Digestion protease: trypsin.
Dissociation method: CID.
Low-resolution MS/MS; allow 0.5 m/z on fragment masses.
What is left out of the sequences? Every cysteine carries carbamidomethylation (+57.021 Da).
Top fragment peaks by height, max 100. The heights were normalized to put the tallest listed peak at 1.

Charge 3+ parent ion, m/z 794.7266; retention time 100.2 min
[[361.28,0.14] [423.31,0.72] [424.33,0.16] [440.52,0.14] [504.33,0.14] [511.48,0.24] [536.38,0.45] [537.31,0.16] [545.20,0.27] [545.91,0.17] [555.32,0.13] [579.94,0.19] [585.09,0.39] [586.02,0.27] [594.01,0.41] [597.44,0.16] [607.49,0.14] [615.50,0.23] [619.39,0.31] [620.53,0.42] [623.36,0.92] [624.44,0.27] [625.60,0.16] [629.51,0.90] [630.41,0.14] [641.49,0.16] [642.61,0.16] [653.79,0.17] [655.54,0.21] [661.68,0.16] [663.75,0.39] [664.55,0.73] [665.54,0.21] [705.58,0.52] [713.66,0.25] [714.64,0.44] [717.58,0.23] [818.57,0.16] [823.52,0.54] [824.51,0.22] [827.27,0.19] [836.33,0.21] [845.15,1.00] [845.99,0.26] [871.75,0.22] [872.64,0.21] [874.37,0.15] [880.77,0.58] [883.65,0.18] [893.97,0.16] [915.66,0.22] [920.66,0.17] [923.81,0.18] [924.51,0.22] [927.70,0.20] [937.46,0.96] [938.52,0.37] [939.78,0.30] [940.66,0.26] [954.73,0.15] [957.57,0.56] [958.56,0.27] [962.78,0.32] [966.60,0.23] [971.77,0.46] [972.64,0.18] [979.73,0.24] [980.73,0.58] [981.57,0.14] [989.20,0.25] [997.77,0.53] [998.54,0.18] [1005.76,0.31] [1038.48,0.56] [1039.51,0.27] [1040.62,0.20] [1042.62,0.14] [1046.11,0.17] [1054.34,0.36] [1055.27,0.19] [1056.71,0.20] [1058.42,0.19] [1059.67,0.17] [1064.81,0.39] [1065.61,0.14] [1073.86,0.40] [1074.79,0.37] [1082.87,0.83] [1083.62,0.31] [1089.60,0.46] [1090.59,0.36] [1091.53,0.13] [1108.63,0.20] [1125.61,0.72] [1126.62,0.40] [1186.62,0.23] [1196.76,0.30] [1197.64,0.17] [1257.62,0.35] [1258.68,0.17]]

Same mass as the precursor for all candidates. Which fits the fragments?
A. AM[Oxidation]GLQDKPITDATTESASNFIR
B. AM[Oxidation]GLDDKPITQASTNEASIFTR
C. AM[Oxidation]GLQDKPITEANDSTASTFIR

Answer: B, AM[Oxidation]GLDDKPITQASTNEASIFTR. Per candidate, the matched b and y ions number 12 for A, 26 for B and 8 for C.

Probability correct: 0.99
Assigned peaks: y3 +FTR 423.31 | y4 +I 536.38 | y5 +S 623.36 | y7 +EA 823.52 | y8 +N 937.46 | y9 +T 1038.48 | y10 +S 1125.61 | y13^2 +TQA 713.66 | y15^2 +PI 818.57 | y18^2 +DDK 997.77 | y20^2 +GL 1082.87 | b5 504.33 | b6 +D 619.39 | b9 +KPI 957.57 | b11 +TQ 1186.62 | b11^2 594.01 | b12 +A 1257.62 | b12^2 629.51 | b16^2 845.15 | b17^2 +A 880.77 | b19^2 +SI 980.73 | a4 361.28 | y19^2 or b20^2 1054.34 | y3 isotope 424.33 | y4 isotope 537.31 | y5 isotope 624.44 | y7 isotope 824.51 | y8 isotope 938.52 | b9 isotope 958.56 | y9 isotope 1039.51 | y10 isotope 1126.62 | b12 isotope 1258.68